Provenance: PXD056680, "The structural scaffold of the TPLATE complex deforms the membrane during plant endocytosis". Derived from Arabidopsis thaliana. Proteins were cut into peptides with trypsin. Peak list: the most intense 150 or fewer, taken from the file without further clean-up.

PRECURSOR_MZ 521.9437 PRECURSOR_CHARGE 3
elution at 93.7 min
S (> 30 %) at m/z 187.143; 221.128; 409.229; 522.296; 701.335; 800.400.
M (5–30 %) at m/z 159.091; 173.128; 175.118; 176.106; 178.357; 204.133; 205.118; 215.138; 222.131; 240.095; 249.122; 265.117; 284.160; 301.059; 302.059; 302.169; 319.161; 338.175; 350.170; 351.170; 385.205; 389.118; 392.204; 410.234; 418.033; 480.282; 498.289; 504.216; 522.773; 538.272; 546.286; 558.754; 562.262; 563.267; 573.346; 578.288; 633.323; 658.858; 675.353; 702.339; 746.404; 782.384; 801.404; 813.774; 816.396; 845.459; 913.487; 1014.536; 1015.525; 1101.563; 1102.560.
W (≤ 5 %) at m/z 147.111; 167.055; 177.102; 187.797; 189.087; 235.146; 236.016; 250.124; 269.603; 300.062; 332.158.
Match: TFTLSTIVYEPHR
Conf.: 0.99
Modified residues: none | Formula: C72H110N18O21 | Calculated monoisotopic mass: 1562.8093 Da | Error: -0.0 ppm | Share of listed intensity explained: 65% | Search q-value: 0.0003
Ion assignments: a2 (221.128), y5 (701.335), y6 (800.400), y3 (409.229), internal-TL-CO (187.143), y6 iso1 (801.404), y5 iso1 (702.339), b2 (249.122), y1 (175.118), y9 (1101.563), internal-TL (215.138), y4 (538.272), internal-TLS-H2O (284.160), y9 iso1 (1102.560), y7 (913.487), a2 iso1 (222.131), internal-TLS (302.169), y8 (1014.536), y5++ (351.170), b6-H2O (633.323), b7-H2O (746.404), y3-NH3 (392.204), y3 iso1 (410.234), b3 (350.170), y3++ (205.118), y6-H2O (782.384), b3-H2O (332.158), b2 iso1 (250.124), internal-ST (189.087)